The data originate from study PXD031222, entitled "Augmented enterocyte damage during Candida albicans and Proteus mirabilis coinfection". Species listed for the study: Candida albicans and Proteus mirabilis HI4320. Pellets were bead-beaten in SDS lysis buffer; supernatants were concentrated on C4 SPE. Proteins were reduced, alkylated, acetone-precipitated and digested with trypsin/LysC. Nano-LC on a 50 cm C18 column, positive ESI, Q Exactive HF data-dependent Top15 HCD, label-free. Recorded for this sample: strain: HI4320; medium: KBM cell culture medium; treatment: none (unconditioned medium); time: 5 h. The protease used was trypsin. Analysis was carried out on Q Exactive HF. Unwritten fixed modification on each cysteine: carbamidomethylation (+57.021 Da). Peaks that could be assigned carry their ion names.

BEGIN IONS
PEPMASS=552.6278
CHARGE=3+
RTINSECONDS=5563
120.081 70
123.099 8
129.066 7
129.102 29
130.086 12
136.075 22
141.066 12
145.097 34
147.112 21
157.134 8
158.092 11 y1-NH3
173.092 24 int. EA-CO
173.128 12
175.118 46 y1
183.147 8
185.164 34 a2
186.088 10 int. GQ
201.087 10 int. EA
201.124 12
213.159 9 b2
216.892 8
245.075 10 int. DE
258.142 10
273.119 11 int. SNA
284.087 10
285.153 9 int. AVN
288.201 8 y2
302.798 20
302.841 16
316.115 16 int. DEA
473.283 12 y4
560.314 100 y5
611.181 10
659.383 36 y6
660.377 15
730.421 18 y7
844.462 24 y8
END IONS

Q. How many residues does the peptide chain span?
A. 16 amino acid residues.

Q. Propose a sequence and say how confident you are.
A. VIGQDEAVNAVSNAIR - 99%

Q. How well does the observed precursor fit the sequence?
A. Error in ppm: -1.4 (calculated m/z 552.6286).

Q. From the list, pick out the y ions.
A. y1, y2, y4, y5, y6, y7 and y8.